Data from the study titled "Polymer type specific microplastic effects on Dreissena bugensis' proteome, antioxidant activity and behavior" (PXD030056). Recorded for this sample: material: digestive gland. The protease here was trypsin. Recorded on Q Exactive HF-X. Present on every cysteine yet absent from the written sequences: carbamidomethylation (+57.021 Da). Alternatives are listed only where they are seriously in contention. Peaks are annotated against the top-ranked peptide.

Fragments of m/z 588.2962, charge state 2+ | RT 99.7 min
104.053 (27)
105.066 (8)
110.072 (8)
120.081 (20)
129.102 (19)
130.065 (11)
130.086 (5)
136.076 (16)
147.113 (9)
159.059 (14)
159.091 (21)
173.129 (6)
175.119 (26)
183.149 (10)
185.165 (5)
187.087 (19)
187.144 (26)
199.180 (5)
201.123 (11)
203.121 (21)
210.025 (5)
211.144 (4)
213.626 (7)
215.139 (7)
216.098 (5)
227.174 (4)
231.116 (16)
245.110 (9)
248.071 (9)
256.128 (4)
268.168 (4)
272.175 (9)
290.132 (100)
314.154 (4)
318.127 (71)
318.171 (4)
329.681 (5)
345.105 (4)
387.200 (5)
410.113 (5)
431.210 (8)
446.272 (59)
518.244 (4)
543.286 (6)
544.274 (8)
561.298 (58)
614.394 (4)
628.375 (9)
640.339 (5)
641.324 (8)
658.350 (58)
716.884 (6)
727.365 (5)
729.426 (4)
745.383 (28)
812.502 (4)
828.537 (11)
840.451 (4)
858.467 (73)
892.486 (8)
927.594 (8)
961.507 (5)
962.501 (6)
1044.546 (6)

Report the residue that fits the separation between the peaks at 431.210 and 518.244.
They sit 87.034 apart, and that matches serine (S) (residue mass 87.032).

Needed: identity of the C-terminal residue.
Arginine, symbol R.

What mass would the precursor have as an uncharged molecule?
Computed: 1174.578 Da. Method: (m/z − 1.00728) × 2.

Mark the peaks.
175.119 → y1+
446.272 → y4+
561.298 → y5+
658.350 → y6+
329.681 → y6++
745.383 → y7+
858.467 → y8+
1044.546 → y9+
318.127 → b2+
431.210 → b3+
518.244 → b4+
543.286 → y5-H2O+
544.274 → y5-NH3+
640.339 → y6-H2O+
641.324 → y6-NH3+
840.451 → y8-H2O+
290.132 → a2+
173.129 → LS-CO internal
187.144 → TL-CO internal
201.123 → LS internal
215.139 → TL internal
387.200 → WLS internal
104.053 → Imm-M
159.091 → Imm-W

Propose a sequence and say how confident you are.
MWLSPN[Deamidated]GTLR
Match confidence: confident

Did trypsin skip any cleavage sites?
Zero missed sites.